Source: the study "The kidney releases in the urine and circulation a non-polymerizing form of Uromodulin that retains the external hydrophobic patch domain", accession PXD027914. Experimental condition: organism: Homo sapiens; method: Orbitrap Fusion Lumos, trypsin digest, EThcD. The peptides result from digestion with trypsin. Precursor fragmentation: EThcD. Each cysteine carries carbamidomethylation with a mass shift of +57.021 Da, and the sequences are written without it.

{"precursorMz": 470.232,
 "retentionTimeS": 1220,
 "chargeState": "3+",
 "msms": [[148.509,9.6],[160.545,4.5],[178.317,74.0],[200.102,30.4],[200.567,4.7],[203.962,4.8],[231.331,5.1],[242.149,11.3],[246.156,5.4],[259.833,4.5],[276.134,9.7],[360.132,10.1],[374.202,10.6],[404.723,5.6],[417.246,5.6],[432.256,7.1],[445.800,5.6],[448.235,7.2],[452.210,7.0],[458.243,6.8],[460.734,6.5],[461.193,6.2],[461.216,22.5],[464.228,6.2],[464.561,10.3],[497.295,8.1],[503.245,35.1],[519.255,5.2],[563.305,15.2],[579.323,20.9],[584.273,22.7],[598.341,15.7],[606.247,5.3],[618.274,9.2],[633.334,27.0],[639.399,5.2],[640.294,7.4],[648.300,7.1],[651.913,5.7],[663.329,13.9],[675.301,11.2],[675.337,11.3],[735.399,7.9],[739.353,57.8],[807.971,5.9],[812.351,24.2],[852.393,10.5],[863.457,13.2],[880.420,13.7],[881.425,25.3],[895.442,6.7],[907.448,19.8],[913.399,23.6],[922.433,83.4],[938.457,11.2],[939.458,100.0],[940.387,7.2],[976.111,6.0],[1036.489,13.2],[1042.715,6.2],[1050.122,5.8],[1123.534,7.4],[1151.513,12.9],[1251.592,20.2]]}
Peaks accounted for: 404.723 -> y8++; 584.273 -> y11++; 648.300 -> y12++; 497.295 -> z5; 598.341 -> z6; 735.399 -> z7; 907.448 -> z9; 1036.489 -> z10; 1151.513 -> z11; 640.294 -> z12++; 242.149 -> b2; 374.202 -> c3; 503.245 -> c4; 618.274 -> c5; 812.351 -> c7; 913.399 -> c8; 1123.534 -> c10; 1251.592 -> c12; 464.228 -> parent-H2O+++; 464.561 -> parent-H2O+++ iso1
Peptide matches: {"LQDEDGHTIPAGR": "very strong"}
PTMs: none
Formula: C58H93N19O22
Calculated monoisotopic mass: 1407.6743 Da
Bonds covered: 10 of 12
Measured neutral mass: 1407.674 Da
Residues whose order the peaks leave open: I9-P10, A11-G12
Likely interfering peptide: AQCFSVAR [z=2] - 200.102 -> b2; 246.156 -> y2; 360.132 -> b3; 432.256 -> y4; 579.323 -> y5; 739.353 -> y6